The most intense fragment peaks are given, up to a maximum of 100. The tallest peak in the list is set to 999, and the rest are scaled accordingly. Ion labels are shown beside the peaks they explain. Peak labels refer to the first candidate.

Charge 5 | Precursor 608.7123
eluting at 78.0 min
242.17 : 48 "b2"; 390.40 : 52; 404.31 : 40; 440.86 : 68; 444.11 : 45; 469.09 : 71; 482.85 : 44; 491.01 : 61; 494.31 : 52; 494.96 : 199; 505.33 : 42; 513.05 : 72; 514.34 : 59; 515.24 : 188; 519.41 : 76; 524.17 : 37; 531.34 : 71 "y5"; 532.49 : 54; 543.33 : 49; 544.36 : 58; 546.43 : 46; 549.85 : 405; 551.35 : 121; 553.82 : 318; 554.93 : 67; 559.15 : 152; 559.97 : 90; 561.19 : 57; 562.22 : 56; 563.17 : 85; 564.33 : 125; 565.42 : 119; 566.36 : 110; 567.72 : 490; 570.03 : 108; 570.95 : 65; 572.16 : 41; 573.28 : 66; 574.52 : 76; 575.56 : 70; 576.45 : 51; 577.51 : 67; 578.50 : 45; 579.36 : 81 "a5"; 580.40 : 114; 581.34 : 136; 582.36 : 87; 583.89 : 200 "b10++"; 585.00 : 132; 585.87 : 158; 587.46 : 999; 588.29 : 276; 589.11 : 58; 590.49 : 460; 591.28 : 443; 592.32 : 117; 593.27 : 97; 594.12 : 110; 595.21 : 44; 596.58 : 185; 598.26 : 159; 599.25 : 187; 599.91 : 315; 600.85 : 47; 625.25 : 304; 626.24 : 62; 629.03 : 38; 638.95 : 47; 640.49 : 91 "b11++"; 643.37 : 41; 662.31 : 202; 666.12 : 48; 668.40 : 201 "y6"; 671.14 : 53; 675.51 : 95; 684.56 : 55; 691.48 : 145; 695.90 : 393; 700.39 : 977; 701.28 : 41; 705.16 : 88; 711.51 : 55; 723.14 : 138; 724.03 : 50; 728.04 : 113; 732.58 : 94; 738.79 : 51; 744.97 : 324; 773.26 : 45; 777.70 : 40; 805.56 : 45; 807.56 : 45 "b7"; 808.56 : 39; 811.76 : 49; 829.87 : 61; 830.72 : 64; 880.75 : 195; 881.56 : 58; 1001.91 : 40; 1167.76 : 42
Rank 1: LQVEHTVTEEITDVDLVHAQ(deam)IHVAEGR
Certainty: 0.65
Measured neutral mass: 3038.525 Da

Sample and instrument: The origin of the sample is Homo sapiens. CARPID: dCasRx-guided biotin ligase labelling of lncRNA-proximal proteins in HEK293T cells, streptavidin enrichment of biotinylated proteins, digestion and quantitative LC-MS/MS. Experimental condition: strain: HEK293T; material: cells; treatment: bait: MALAT1-targeting guide RNA; method: CARPID proximity labelling, LC-MS/MS. Digestion: trypsin. Expect fragment mass errors of up to 0.5 m/z.